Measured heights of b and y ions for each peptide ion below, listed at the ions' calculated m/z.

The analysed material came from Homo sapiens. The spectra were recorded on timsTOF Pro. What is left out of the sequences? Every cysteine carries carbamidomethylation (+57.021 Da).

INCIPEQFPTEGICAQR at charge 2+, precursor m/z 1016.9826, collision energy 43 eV
mz 388.1649 intens 1.00 <b3>
mz 501.2490 intens 0.63 <b4>
mz 855.4029 intens 0.90 <b7>
mz 1002.4713 intens 0.31 <b8>
mz 1031.4939 intens 0.38 <y9>
mz 1178.5623 intens 0.15 <y10>
mz 1306.6208 intens 0.59 <y11>
mz 1532.7162 intens 0.40 <y13>

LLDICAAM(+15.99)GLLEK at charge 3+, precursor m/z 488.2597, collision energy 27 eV
mz 276.1554 intens 0.31 <y2>
mz 504.7463 intens 0.84 <y9²⁺>
mz 561.2883 intens 0.49 <y10²⁺>
mz 618.8018 intens 0.45 <y11²⁺>
mz 675.3438 intens 1.00 <y12²⁺>
mz 777.4175 intens 0.28 <y7>
mz 1008.4853 intens 0.40 <y9>

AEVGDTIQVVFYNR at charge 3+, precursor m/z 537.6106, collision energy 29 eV
mz 289.1619 intens 0.51 <y2>
mz 300.1554 intens 0.47 <b3>
mz 452.2252 intens 0.47 <y3>
mz 573.2515 intens 0.45 <b6>
mz 599.2936 intens 0.43 <y4>
mz 698.3621 intens 0.39 <y5>
mz 797.4304 intens 1.00 <y6>
mz 814.3941 intens 0.40 <b8>
mz 913.4625 intens 0.34 <b9>
mz 925.4890 intens 0.71 <y7>
mz 1038.5731 intens 0.34 <y8>

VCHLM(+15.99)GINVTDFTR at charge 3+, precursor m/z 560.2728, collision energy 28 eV
mz 397.1653 intens 0.52 <b3>
mz 423.2350 intens 0.43 <y3>
mz 471.2202 intens 0.69 <b8²⁺>
mz 510.2493 intens 0.45 <b4>
mz 520.7545 intens 0.43 <b9²⁺>
mz 538.2620 intens 0.56 <y4>
mz 639.3097 intens 1.00 <y5>
mz 657.2847 intens 0.45 <b5>
mz 714.3062 intens 0.41 <b6>
mz 738.3781 intens 0.38 <y6>
mz 827.3903 intens 0.46 <b7>
mz 852.4210 intens 0.33 <y7>
mz 941.4332 intens 0.39 <b8>
mz 965.5051 intens 0.37 <y8>
mz 1022.5266 intens 0.52 <y9>
mz 1040.5016 intens 0.21 <b9>

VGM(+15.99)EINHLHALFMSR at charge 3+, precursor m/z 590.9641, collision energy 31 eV
mz 399.1842 intens 0.40 <b7²⁺>
mz 431.2236 intens 0.60 <y7²⁺>
mz 433.1751 intens 0.25 <b4>
mz 487.7657 intens 0.56 <y8²⁺>
mz 540.2599 intens 0.71 <y4>
mz 613.3166 intens 0.83 <y10²⁺>
mz 653.3439 intens 0.64 <y5>
mz 660.3021 intens 0.61 <b6>
mz 669.8586 intens 1.00 <y11²⁺>
mz 724.3810 intens 0.72 <y6>
mz 734.3799 intens 0.68 <y12²⁺>
mz 807.8976 intens 0.64 <y13²⁺>
mz 836.4083 intens 0.43 <y14²⁺>
mz 861.4399 intens 0.51 <y7>
mz 974.5240 intens 0.32 <y8>
mz 1111.5829 intens 0.21 <y9>
mz 1225.6259 intens 0.70 <y10>